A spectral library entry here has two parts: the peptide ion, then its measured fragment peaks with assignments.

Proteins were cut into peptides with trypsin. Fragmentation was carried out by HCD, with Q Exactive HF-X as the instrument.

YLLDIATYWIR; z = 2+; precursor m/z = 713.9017
-----
120.083 ; intensité 47
129.104 ; intensité 48
136.077 ; intensité 637 (imm. Y)
169.136 ; intensité 35
171.153 ; intensité 32
173.132 ; intensité 59
175.121 ; intensité 124 (y(1))
199.148 ; intensité 34
199.183 ; intensité 55 (int(LL-CO))
201.127 ; intensité 66 (int(LD-CO))
216.966 ; intensité 45
227.178 ; intensité 37 (int(LL))
229.121 ; intensité 83 (int(LD))
249.163 ; intensité 1000 (a(2))
261.094 ; intensité 48
277.158 ; intensité 718 (b(2))
288.140 ; intensité 32
300.916 ; intensité 39
342.207 ; intensité 126 (int(LLD))
345.223 ; intensité 33
390.244 ; intensité 49 (b(3))
392.187 ; intensité 46
452.765 ; intensité 33 (y(7)-H2O++)
474.287 ; intensité 92 (y(3))
505.272 ; intensité 173 (b(4))
590.362 ; intensité 46
637.354 ; intensité 117 (y(4))
738.403 ; intensité 258 (y(5))
768.370 ; intensité 34
772.473 ; intensité 44
773.481 ; intensité 61
809.441 ; intensité 623 (y(6))
885.558 ; intensité 57
886.567 ; intensité 99
911.550 ; intensité 88
922.526 ; intensité 307 (y(7))
1037.554 ; intensité 516 (y(8))
1150.641 ; intensité 682 (y(9))
1177.655 ; intensité 33
1263.719 ; intensité 55 (y(10))
-----
Reliability: almost certain

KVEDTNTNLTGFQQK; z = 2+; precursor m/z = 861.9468
-----
129.104 ; intensité 1000 (y(1)-H2O)
147.115 ; intensité 285 (y(1))
228.175 ; intensité 138 (b(2))
257.166 ; intensité 162 (y(2)-H2O)
258.148 ; intensité 183 (y(2)-NH3)
260.201 ; intensité 123
275.175 ; intensité 226 (y(2))
300.937 ; intensité 152
339.207 ; intensité 190 (b(3)-H2O)
357.218 ; intensité 267 (b(3))
385.225 ; intensité 126 (y(3)-H2O)
386.209 ; intensité 135 (y(3)-NH3)
391.187 ; intensité 181
403.240 ; intensité 112 (y(3))
404.236 ; intensité 118
472.246 ; intensité 302 (b(4))
606.323 ; intensité 116
607.328 ; intensité 371 (y(5))
682.425 ; intensité 146
708.379 ; intensité 372 (y(6))
715.368 ; intensité 119
746.417 ; intensité 384
746.881 ; intensité 119
820.422 ; intensité 184
821.451 ; intensité 143
829.429 ; intensité 310
833.447 ; intensité 169
843.466 ; intensité 150
844.436 ; intensité 185
852.430 ; intensité 327
852.937 ; intensité 707 (prec-H2O++)
935.510 ; intensité 138 (y(8))
1015.517 ; intensité 144 (b(9))
1036.559 ; intensité 159 (y(9))
1150.599 ; intensité 153 (y(10))
1251.650 ; intensité 213 (y(11))
1366.689 ; intensité 176 (y(12))
1448.708 ; intensité 110 (b(13))
1495.719 ; intensité 296 (y(13))
1594.793 ; intensité 110 (y(14))
-----
Reliability: almost certain